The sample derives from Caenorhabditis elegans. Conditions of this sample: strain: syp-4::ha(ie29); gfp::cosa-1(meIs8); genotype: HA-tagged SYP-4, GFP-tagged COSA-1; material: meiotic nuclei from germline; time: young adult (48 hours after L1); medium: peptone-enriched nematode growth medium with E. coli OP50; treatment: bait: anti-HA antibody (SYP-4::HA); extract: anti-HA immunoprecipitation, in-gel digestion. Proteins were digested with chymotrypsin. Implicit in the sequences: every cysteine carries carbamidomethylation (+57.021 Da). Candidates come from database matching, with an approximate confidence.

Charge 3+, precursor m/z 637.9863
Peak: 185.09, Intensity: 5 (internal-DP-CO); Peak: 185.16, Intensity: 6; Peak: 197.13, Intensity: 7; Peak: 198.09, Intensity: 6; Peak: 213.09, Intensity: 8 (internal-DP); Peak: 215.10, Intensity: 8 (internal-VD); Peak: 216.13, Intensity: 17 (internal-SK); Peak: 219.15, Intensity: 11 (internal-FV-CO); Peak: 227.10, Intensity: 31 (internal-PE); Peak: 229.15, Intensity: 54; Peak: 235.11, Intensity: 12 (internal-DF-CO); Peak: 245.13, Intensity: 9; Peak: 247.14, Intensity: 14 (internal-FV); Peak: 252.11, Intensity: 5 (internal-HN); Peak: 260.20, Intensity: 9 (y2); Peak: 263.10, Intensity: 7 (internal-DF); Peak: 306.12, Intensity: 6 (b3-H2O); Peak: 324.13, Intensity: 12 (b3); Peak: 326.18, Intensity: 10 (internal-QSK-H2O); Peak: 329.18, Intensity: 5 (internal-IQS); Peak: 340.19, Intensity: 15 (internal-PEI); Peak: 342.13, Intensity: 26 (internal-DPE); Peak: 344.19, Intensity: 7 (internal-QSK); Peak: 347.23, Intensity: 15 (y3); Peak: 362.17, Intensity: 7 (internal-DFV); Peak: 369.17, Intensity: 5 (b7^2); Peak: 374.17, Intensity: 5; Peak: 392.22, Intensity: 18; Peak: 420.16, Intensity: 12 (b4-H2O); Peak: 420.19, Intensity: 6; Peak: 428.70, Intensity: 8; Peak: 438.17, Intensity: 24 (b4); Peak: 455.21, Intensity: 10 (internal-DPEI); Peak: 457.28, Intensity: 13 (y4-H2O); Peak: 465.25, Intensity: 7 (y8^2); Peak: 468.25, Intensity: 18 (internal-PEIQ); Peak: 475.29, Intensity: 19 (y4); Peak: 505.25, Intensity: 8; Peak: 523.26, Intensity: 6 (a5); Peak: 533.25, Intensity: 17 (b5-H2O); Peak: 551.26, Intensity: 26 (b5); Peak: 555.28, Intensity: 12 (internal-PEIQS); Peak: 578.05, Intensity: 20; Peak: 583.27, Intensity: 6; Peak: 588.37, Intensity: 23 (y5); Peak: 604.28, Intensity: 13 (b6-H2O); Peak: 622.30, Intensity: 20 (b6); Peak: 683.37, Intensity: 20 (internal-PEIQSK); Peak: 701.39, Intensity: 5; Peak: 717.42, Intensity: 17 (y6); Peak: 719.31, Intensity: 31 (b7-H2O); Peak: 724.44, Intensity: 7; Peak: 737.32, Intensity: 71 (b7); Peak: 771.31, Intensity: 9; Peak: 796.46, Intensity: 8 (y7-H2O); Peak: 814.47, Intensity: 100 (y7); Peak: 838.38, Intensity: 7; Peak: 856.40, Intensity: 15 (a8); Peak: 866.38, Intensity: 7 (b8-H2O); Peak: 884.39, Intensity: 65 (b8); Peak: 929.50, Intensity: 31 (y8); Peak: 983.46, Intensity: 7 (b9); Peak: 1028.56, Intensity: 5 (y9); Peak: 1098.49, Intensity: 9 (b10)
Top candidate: EGHNLADFVDPEIQSKL
Assignment confidence: 99%
Chemical formula: C84H130N22O29
Theoretical neutral mass: 1910.9374 Da
Precursor mass error: -0.2 ppm
Matched intensity: 82%
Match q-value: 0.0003
Taxon: Caenorhabditis elegans
Stretches of unproven order: E1-H3, K16-L17